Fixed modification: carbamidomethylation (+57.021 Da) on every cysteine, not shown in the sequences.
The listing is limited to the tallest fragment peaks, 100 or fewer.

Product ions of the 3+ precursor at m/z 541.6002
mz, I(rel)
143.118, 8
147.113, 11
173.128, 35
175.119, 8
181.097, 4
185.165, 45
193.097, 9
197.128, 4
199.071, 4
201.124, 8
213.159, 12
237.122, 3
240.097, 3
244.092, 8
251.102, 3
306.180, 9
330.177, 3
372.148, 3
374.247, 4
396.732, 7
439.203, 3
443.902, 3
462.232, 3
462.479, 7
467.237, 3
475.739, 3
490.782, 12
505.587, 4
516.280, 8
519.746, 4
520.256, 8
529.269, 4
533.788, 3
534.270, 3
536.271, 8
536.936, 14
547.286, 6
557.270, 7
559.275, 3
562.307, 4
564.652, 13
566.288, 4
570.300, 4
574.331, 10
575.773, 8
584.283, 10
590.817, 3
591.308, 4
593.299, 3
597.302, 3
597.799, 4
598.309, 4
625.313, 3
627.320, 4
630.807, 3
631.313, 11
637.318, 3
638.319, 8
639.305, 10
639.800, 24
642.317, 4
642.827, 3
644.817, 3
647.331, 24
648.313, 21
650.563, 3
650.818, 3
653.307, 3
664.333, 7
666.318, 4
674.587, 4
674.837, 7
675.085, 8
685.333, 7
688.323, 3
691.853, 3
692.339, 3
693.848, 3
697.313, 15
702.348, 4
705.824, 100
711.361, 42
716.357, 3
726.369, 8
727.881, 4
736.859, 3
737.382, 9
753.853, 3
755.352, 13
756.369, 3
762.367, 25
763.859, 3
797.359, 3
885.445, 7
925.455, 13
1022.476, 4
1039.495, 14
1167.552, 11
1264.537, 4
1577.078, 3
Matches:
1. VIDQQNGLYRCEK - fairly high, 90%
Modified residues: only the fixed ones; Formula: C68H111N21O23S; Error: -5.8 ppm; Explained intensity: 43%; From protein: Replication protein A 70 kDa DNA-binding subunit (RPA1, P27694); Location: 490-502; Protein's organism: Homo sapiens; Precursor neutral mass: 1621.779 Da
Assigned peaks:
705.824 y(11)++
185.165 a(2)
762.367 y(12)++
639.800 y(10)-NH3++
648.313 y(10)++
697.313 y(11)-NH3++
1039.495 y(8)
755.352 y(5)
925.455 y(7)
213.159 b(2)
1167.552 y(9)
147.113 y(1)
639.305 y(10)-H2O++
584.283 y(9)++
575.773 y(9)-NH3++
244.092 internal-DQ
520.256 y(8)++
566.288 b(5)-H2O
1022.476 y(8)-NH3
753.853 y(12)-NH3++
372.148 internal-DQQ

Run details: Organism: Homo sapiens. Recorded for this sample: strain: NB4; material: cells; medium: RPMI-1640; method: label-free nanoLC-MS/MS, Q Exactive, Top10 HCD. Enzyme: trypsin. The experiment used HCD for fragmentation.